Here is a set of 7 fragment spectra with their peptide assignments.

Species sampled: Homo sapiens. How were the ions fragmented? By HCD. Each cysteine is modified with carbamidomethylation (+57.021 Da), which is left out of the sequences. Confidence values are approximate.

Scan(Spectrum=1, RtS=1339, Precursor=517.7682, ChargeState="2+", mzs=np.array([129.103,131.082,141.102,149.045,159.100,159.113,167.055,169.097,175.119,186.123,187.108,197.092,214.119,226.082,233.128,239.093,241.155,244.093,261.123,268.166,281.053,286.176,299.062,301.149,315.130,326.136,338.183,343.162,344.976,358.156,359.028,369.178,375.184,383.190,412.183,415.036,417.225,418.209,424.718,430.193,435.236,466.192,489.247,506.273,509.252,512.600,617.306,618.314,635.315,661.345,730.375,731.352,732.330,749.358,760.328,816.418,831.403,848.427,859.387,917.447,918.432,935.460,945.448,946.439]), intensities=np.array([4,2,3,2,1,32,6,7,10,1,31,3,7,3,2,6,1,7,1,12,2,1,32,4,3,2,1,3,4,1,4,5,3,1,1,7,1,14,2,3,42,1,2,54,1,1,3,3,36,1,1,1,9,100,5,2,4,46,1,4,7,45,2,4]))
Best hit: VSVNEAPYR (high, 99%)
Peak identities: 159.113 a2, 169.097 b2-H2O, 175.119 y1, 186.123 int. VN-CO, 187.108 b2, 214.119 int. VN, 226.082 int. NE-H2O, 233.128 int. PY-CO, 244.093 int. NE, 261.123 int. PY, 268.166 b3-H2O, 286.176 b3, 301.149 int. SVN, 315.130 int. NEA, 338.183 y2, 343.162 int. VNE, 375.184 y6++, 383.190 b4-NH3, 412.183 int. NEAP, 417.225 y3-H2O, 418.209 y3-NH3, 424.718 y7++, 430.193 int. SVNE, 435.236 y3, 489.247 y4-NH3, 506.273 y4, 509.252 prec-NH3++, 617.306 y5-H2O, 635.315 y5, 731.352 y6-H2O, 732.330 y6-NH3, 749.358 y6, 831.403 y7-NH3, 848.427 y7, 917.447 y8-H2O, 918.432 y8-NH3, 935.460 y8

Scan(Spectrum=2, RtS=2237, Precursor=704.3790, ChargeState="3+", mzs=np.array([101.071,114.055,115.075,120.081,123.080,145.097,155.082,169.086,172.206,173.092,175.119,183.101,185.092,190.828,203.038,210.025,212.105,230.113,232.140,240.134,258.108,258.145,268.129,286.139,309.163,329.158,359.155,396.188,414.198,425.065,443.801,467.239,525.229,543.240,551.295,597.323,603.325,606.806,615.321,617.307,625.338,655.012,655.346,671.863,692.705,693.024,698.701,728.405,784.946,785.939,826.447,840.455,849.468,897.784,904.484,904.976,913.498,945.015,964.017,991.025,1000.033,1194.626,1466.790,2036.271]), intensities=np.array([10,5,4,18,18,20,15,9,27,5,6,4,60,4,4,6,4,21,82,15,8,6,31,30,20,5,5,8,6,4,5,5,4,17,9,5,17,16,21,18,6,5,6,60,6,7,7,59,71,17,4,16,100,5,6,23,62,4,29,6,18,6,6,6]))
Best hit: [Acetyl]-AATQELLLQLQKDNRDGR (high, 99%)
Peak identities: 101.071 imm(Q), 114.055 b1, 145.097 int. AT-CO, 155.082 int. AT-H2O, 173.092 int. AT, 175.119 y1, 185.092 b2, 212.105 int. TQ-H2O, 230.113 int. TQ, 232.140 y2, 258.108 int. QE, 258.145 a3, 268.129 b3-H2O, 286.139 b3, 309.163 y5++, 329.158 y3-H2O, 359.155 int. TQE, 396.188 b4-H2O, 414.198 b4, 525.229 b5-H2O, 543.240 b5, 551.295 y9++, 606.806 y10-NH3++, 615.321 y10++, 617.307 y5, 671.863 y11++, 698.701 prec-NH3+++, 728.405 y12++, 784.946 y13++, 840.455 y14-H2O++, 849.468 y14++, 904.484 y15-H2O++, 904.976 y15-NH3++, 913.498 y15++, 964.017 y16++, 991.025 y17-NH3++

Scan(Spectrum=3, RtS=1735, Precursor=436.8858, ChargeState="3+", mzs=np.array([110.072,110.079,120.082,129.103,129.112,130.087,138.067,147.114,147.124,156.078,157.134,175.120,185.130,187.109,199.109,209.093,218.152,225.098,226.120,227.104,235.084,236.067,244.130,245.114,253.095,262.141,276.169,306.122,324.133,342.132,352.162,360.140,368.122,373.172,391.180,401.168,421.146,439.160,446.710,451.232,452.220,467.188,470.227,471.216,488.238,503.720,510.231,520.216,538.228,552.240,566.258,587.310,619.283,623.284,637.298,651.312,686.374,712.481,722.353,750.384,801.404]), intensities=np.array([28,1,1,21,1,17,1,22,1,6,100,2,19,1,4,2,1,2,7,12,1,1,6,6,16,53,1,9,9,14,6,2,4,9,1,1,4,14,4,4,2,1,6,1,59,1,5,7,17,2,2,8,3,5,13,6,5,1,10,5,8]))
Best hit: ALADHDVVPEDK (high, 99%)
Peak identities: 110.072 imm(H), 129.103 y1-H2O, 130.087 y1-NH3, 147.114 y1, 157.134 a2, 185.130 b2, 199.109 int. PE-CO, 209.093 int. PE-H2O, 225.098 int. DH-CO, 227.104 int. PE, 244.130 y2-H2O, 245.114 y2-NH3, 253.095 int. DH, 262.141 y2, 324.133 int. ADH, 342.132 int. PED, 352.162 int. HDV, 368.122 int. DHD, 373.172 y3-H2O, 391.180 y3, 439.160 int. ADHD, 451.232 int. HDVV, 467.188 int. DHDV, 470.227 y4-H2O, 471.216 y4-NH3, 488.238 y4, 587.310 y5, 623.284 b6, 686.374 y6, 722.353 b7, 801.404 y7

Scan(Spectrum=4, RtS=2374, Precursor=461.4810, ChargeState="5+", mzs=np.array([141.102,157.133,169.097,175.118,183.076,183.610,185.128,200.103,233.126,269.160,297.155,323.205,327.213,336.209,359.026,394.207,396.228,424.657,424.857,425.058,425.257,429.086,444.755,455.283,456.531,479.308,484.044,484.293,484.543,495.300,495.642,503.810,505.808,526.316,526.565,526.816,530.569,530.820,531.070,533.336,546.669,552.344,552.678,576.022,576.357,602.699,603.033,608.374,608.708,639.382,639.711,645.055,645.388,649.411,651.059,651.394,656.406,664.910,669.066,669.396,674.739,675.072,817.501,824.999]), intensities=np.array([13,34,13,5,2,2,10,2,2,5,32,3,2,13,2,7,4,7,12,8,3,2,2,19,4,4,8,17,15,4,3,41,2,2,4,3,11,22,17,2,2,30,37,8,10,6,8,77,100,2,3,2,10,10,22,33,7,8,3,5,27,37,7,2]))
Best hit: ALPAQPAGLRPPKPPRPASLLR (high, 99%)
Peak identities: 157.133 a2, 175.118 y1, 185.128 b2, 297.155 int. PAQ, 323.205 int. PPK, 327.213 int. GLR, 336.209 y9+++, 394.207 int. PAQP, 424.657 y20^5, 424.857 y20^5 isotope, 425.058 y20^5 2nd isotope, 425.257 y20^5 3rd isotope, 455.283 y8++, 479.308 int. RPPK, 495.300 y9-NH3++, 495.642 y13+++, 503.810 y9++, 533.336 y14+++, 552.344 y15+++, 552.678 y15+++ isotope, 576.022 y16+++, 576.357 int. PKPPR, 608.374 y17+++, 608.708 y17+++ isotope, 639.382 y6-NH3, 651.059 y18+++, 651.394 y18+++ isotope, 656.406 y6, 664.910 y12++, 674.739 y19+++, 675.072 y19+++ isotope

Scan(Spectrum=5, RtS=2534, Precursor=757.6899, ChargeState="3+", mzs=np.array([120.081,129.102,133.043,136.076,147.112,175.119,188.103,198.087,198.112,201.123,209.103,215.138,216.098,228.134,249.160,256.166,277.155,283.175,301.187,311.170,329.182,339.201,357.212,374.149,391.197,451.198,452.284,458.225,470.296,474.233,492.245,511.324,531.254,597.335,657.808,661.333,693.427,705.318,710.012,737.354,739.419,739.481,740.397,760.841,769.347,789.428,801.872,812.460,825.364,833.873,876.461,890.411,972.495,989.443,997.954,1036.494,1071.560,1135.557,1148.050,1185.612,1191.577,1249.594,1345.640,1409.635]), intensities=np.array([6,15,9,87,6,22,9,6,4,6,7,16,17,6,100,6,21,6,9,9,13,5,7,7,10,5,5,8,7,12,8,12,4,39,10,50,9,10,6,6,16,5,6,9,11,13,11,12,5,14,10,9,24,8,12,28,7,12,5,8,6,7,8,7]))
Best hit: YINTLEQCNVCSKPIM[Oxidation]ER (high, 99%)
Peak identities: 133.043 imm(C(cam)), 136.076 imm(Y), 175.119 y1, 188.103 int. NT-CO, 198.087 int. NT-H2O, 215.138 int. TL, 216.098 int. NT, 228.134 int. IN, 249.160 a2, 277.155 b2, 311.170 int. INT-H2O, 329.182 int. INT, 374.149 int. CNV, 391.197 b3, 451.198 y3, 458.225 int. NTLE, 474.233 b4-H2O, 492.245 b4, 597.335 y5-CH4SO, 661.333 y5, 705.318 y11++, 737.354 y12-CH4SO++, 760.841 y12-NH3++, 769.347 y12++, 789.428 y6, 801.872 y13-CH4SO++, 812.460 y7-CH4SO, 825.364 y13-NH3++, 833.873 y13++, 876.461 y7, 890.411 y14++, 972.495 y8-CH4SO, 989.443 y16-NH3++, 997.954 y16++, 1036.494 y8, 1071.560 y9-CH4SO, 1135.557 y9, 1249.594 y10, 1345.640 y11-CH4SO, 1409.635 y11

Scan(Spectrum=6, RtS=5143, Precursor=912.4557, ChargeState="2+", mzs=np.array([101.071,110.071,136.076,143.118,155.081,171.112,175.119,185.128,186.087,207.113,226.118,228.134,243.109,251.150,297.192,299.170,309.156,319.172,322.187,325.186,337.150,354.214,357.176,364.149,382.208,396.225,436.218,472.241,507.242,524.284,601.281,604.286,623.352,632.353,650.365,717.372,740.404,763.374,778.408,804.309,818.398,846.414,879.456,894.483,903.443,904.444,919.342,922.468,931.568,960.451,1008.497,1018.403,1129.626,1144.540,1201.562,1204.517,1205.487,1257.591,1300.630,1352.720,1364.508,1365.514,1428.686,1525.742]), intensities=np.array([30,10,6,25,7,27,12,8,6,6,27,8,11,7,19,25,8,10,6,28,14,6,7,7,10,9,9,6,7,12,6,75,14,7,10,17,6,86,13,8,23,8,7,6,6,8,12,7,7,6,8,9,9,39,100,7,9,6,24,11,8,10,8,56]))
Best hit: AVQPGAVGPSNELPGMSGR (high, 99%)
Peak identities: 101.071 imm(Q), 143.118 a2, 155.081 int. PG, 171.112 b2, 175.119 y1, 226.118 int. QP, 228.134 int. VQ, 299.170 b3, 319.172 y3, 325.186 int. VQP, 357.176 int. NEL, 382.208 int. VQPG, 396.225 b4, 436.218 b5-NH3, 524.284 b6, 601.281 y12++, 604.286 y6, 623.352 b7, 717.372 y7, 763.374 y16++, 818.398 y17-H2O++, 846.414 y8, 903.443 prec-H2O++, 960.451 y9, 1144.540 y11, 1201.562 y12, 1300.630 y13, 1428.686 y15, 1525.742 y16

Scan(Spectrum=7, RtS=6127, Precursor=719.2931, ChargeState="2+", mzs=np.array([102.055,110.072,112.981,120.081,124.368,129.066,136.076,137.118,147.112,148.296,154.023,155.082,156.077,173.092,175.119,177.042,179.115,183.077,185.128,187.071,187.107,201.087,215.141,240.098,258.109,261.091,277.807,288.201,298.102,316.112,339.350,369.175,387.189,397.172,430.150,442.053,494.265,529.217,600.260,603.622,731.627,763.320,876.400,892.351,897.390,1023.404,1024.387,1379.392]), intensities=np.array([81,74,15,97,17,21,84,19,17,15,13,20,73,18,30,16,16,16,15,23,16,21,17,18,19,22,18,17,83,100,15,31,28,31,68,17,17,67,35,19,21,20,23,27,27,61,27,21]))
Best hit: EADVMEYAVNCH (fairly high, 95%)
Peak identities: 102.055 a1, 110.072 imm(H), 136.076 imm(Y), 156.077 y1, 173.092 a2, 183.077 b2-H2O, 187.071 int. AD, 201.087 b2, 261.091 int. ME, 298.102 b3-H2O, 316.112 b3, 397.172 b4-H2O, 430.150 y3, 529.217 y4, 600.260 y5, 763.320 y6, 892.351 y7, 1023.404 y8